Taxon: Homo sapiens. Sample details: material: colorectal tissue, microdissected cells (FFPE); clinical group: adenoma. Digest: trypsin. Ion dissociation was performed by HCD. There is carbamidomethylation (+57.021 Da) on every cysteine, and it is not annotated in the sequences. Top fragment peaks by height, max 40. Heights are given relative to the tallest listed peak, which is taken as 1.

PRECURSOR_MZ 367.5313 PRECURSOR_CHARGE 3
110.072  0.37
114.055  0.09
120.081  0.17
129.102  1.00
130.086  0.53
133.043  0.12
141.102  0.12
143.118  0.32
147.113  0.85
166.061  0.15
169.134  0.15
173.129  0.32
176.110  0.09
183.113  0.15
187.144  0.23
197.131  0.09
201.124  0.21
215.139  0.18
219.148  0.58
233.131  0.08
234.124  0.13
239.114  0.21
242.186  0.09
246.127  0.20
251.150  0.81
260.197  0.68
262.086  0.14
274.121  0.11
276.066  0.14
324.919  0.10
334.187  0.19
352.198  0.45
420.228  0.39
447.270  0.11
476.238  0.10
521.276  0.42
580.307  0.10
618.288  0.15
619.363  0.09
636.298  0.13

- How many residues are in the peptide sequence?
  It contains 9 residues.

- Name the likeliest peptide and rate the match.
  {"LHTLDTCLK": "99%"}

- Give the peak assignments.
  - 110.072: immonium H
- 129.102: y1-H2O
- 130.086: y1-NH3
- 133.043: immonium C(cam)
- 147.113: y1
- 187.144: int(TL-CO)
- 215.139: int(TL)
- 239.114: int(HT)
- 242.186: y2-H2O
- 246.127: int(CL-CO)
- 251.150: b2
- 260.197: y2
- 262.086: int(TC)
- 274.121: int(CL)
- 334.187: b3-H2O
- 352.198: b3
- 420.228: y3
- 447.270: b4-H2O
- 521.276: y4
- 580.307: b5
- 618.288: y5-H2O
- 636.298: y5

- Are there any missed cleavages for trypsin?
  No, none.

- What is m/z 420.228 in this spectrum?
  The signal at m/z 420.228 is annotated y3: the last 3 residues (CLK), charge 1+.